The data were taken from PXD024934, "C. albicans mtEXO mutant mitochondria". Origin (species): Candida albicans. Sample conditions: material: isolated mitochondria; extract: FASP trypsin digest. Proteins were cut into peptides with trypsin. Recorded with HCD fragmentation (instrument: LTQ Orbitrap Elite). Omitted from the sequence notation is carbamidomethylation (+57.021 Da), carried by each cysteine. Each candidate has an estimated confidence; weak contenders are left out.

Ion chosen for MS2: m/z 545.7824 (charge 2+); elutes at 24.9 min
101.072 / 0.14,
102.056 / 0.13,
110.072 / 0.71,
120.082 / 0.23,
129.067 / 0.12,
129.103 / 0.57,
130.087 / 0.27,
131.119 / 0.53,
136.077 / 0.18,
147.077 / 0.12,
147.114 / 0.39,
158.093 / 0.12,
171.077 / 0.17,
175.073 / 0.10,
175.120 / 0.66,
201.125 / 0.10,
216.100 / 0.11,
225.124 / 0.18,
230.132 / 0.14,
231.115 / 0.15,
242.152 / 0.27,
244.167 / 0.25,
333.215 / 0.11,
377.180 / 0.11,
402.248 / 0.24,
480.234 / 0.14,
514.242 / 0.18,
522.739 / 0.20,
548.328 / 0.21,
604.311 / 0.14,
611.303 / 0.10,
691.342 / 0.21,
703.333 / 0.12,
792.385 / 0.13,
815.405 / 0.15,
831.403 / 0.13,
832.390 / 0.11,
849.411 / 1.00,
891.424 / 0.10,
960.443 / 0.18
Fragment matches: 849.411: y8; 175.120: y1; 242.152: b2; 402.248: y3; 691.342: y6; 225.124: b2-NH3; 960.443: y9-NH3; 101.072: imm(Q); 480.234: y9-H2O^2; 604.311: y5; 792.385: y7; 831.403: y8-H2O; 158.093: y1-NH3; 832.390: y8-NH3
Proposed sequence: LQGTSSDLNR [confident]
Modified residues: none | Monoisotopic mass: 1089.5415 Da | Explained intensity: 40% | Cleavages seen: 6 of 9 | Source protein: ENTH domain-containing protein (CAALFM_C400590CA, A0A1D8PL36) | Location: 334-343 | Order not shown by the fragments: L1-Q2, S6-D7, L8-N9